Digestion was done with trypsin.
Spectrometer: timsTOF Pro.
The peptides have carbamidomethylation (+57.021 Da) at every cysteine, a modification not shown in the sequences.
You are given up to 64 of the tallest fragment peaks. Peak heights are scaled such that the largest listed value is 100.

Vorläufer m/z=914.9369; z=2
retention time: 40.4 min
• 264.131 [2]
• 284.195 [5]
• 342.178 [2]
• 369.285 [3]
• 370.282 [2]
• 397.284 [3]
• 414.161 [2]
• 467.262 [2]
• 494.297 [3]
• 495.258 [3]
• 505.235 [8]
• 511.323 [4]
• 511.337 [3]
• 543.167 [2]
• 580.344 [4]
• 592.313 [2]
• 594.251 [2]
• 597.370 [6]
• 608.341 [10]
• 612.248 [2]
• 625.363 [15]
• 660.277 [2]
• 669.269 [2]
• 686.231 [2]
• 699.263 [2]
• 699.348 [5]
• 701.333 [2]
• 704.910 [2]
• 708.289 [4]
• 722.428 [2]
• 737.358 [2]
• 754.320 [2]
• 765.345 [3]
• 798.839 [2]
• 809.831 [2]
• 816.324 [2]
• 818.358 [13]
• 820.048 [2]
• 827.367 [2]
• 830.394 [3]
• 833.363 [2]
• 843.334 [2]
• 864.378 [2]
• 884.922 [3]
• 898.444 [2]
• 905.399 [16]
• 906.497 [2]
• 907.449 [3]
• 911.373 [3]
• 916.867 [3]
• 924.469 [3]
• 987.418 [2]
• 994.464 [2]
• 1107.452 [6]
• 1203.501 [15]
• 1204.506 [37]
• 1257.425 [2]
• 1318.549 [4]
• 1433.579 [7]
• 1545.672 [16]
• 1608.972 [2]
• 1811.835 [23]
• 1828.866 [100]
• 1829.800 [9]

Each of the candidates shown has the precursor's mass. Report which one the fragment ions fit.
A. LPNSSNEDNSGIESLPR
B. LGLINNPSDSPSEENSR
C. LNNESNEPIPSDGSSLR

Candidate B, LGLINNPSDSPSEENSR. Matched b and y fragment ions: 0 for A, 13 for B and 1 for C.

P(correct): 0.99
Assigned peaks: [(284.195, "b3+"), (342.178, "internal INN"), (369.285, "a4+"), (397.284, "b4+"), (414.161, "internal NPSD"), (494.297, "b5-NH3+"), (505.235, "y4+"), (511.323, "b5+"), (594.251, "y11-NH3++"), (597.370, "a6+"), (608.341, "b6-NH3+"), (625.363, "b6+"), (708.289, "y13-NH3++"), (722.428, "b7+"), (818.358, "y7+"), (905.399, "y8+"), (907.449, "b9-NH3+"), (924.469, "b9+"), (1107.452, "y10+"), (1204.506, "y11+"), (1318.549, "y12+"), (1545.672, "y14+"), (1828.866, "prec+")]